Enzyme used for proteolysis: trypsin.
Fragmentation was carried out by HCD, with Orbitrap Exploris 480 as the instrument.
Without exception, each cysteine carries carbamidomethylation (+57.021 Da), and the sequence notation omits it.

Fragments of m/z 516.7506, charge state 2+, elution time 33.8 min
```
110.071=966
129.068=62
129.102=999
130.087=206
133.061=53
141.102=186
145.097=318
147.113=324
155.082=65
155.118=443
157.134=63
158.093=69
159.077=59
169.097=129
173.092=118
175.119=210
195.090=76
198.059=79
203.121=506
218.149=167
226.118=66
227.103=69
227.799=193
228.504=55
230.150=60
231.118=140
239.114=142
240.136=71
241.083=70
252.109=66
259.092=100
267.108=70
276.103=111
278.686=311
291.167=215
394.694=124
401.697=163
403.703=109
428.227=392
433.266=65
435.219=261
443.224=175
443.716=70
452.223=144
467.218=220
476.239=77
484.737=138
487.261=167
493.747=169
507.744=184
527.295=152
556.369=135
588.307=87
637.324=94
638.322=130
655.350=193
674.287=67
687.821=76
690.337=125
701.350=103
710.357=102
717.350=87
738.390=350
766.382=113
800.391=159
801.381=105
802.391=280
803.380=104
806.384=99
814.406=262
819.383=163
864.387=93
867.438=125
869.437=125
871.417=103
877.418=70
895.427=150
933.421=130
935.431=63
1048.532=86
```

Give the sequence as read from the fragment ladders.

The 2+ precursor ion, m/z 516.7506, has neutral mass 1031.487 Da.

The y series is read from the C-terminus and starts from water plus a proton (19.018):
y1 147.113: +128.095 = K
y3 291.167: +144.054 = maybe G + S; order not shown
y4 428.227: +137.060 = H
y5 527.295: +99.068 = V
y6 655.350: +128.055 = Q
y7 802.391: +147.041 = M(+15.99)
y8 933.421: +131.030 = M
Delta (MH+ - last y): 99.07 = V

Partial sequence: VMM[+15.9949]QVH[144.054 Da]K.

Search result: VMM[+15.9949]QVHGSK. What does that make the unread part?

144.054: GS, 144.053 by calculation
Calculated mass 1031.489 Da; observed 1031.487 Da.

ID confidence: confident
Marked peaks:
129.102  y1-H2O
110.071  immonium H
203.121  a2
428.227  y4
738.390  y7-CH4SO
147.113  y1
802.391  y7
435.219  y8-CH4SO^2+
467.218  y8^2+
291.167  y3
130.087  y1-NH3
655.350  y6
507.744  p-H2O^2+
401.697  y7^2+
527.295  y5
231.118  b2
638.322  y6-NH3
933.421  y8
869.437  y8-CH4SO